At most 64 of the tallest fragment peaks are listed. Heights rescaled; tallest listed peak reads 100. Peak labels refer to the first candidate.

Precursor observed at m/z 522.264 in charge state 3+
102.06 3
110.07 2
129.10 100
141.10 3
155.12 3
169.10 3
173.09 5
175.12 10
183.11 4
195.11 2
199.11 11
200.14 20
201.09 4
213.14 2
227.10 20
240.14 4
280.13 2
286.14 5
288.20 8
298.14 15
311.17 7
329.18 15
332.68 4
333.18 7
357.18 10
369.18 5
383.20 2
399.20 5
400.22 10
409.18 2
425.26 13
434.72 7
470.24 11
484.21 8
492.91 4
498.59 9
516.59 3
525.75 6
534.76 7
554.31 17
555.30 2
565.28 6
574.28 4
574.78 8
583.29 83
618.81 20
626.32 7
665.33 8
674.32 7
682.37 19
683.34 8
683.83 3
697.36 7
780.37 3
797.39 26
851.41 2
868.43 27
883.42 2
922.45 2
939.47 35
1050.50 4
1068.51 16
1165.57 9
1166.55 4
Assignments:
583.29: y10++
939.47: y8
868.43: y7
797.39: y6
227.10: internal PE
200.14: b2
618.81: y11++
682.37: y5
554.31: y4
1068.51: y9
298.14: internal EAP
329.18: b3
425.26: y3
199.11: internal PE-CO
470.24: y8++
400.22: b4
175.12: y1
498.59: y13+++
1165.57: y10
484.21: internal PEAAD
288.20: y2
574.78: y10-NH3++
311.17: b3-H2O
434.72: y7++
697.36: b7
674.32: y12-H2O++
626.32: b6
534.76: y9++
333.18: y5-NH3++
525.75: y9-H2O++
399.20: y6++
173.09: internal EA-CO
369.18: internal APEA
574.28: y10-H2O++
183.11: b2-NH3
201.09: internal EA
332.68: y5-H2O++
240.14: b5-H2O++
1050.50: y9-H2O
141.10: internal AP-CO
169.10: internal AP
102.06: imm E
780.37: y6-NH3
516.59: parent-NH3+++
883.42: b9
851.41: y7-NH3
383.20: b4-NH3
922.45: y8-NH3
280.13: internal EAP-H2O
213.14: y3++
110.07: imm H
Match: AKEAPEAADQEHLR 0.99
PTMs: none
Explained intensity: 77%
Backbone bonds with an ion: 13 of 13
Observed mass: 1563.770 Da
Order not shown by the fragments: none

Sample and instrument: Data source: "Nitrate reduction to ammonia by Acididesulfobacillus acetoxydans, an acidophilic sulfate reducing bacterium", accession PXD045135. This sample is of Acididesulfobacillus acetoxydans origin. Sample conditions: strain: DSM 29876; material: cells; medium: anoxic basal medium with glycerol and yeast extract; time: mid-exponential phase; treatment: nitrate as electron acceptor (20 mM nitrate). Proteins were proteolysed with trypsin. Acquisition: HCD on Orbitrap Exploris 480.